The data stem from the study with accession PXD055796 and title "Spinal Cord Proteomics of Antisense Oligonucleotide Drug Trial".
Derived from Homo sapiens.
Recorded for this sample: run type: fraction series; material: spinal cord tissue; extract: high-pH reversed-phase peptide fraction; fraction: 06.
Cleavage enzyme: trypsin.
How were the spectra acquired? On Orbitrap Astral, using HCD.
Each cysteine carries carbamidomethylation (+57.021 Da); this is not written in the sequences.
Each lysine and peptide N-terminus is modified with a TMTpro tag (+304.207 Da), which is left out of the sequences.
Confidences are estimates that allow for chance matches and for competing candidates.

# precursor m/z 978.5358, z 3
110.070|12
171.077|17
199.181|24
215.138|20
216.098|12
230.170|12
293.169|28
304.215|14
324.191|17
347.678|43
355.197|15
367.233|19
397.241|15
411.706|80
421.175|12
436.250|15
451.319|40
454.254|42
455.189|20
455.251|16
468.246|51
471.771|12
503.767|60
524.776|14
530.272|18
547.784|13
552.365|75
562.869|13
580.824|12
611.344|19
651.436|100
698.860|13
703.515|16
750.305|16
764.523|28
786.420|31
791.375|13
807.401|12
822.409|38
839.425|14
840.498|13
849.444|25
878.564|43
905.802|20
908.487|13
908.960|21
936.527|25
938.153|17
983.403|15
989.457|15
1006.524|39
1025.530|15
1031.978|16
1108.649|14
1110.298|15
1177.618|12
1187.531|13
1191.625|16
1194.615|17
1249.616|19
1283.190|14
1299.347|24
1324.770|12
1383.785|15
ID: NQM[Oxidation]QIASTLLNYGAETNIVTK [strong, 90%]
Modified residues: oxidation on M3
Precursor error: +1.0 ppm
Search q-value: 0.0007
Order taken from the database: N1-Q4, I5-A6, S7-T8, L9-A14, E15-T16
Peak labels: 451.319 y1 +K | 552.365 y2 +T | 651.436 y3 +V | 764.523 y4 +I | 878.564 y5 +N | 1108.649 y7 +ET | 822.409 b4 | 1006.524 b6 +IA | 1194.615 b8 +ST